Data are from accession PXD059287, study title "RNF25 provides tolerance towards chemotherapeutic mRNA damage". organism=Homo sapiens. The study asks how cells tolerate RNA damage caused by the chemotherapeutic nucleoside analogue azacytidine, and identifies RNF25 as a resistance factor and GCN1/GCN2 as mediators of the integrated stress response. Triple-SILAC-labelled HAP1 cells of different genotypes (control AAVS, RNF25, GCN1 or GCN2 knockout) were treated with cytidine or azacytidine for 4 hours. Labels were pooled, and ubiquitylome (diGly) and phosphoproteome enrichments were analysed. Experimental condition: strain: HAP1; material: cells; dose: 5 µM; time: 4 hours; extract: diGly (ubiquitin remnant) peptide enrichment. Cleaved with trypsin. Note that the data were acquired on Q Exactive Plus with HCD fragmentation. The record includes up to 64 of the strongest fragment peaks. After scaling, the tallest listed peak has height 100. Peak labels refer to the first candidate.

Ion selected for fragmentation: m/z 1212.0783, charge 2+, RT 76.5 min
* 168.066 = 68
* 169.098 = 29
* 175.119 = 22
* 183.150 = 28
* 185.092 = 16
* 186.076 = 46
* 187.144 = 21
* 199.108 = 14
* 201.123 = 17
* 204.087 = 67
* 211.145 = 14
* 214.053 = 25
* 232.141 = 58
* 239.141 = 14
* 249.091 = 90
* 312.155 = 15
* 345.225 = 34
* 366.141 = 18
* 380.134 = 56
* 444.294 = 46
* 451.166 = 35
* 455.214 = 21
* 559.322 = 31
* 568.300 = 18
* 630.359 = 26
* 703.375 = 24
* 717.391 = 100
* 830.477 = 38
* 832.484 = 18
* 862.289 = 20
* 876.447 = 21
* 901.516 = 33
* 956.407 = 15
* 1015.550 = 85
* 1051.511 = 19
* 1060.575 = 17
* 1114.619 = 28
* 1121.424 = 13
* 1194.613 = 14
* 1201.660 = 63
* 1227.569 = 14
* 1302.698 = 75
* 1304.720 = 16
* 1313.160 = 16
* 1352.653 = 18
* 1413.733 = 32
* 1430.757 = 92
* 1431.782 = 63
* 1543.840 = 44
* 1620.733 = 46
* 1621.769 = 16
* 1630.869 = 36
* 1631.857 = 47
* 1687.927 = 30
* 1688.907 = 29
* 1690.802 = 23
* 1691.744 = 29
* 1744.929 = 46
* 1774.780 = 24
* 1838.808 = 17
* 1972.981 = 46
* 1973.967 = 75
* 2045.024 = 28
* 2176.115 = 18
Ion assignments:
mz,ion
175.119,y1
232.141,y2
345.225,y3
444.294,y4
559.322,y5
630.359,y6
717.391,y7
830.477,y8
901.516,y9
1015.550,y10
1114.619,y11
1201.660,y12
1302.698,y13
1430.757,y14
1543.840,y15
1630.869,y16
1687.927,y17
1744.929,y18
1972.981,y19
249.091,b2
380.134,b3
451.166,b4
1121.424,b10
1413.733,y14-NH3
185.092,b2-CH4SO
862.289,b8-H2O
201.123,internal SI
Best match: TM[+15.9949]MAC[+125.0477]GGSIQTSVNALSADVLGR (confidence 85%)
Measured neutral mass: 2422.142 Da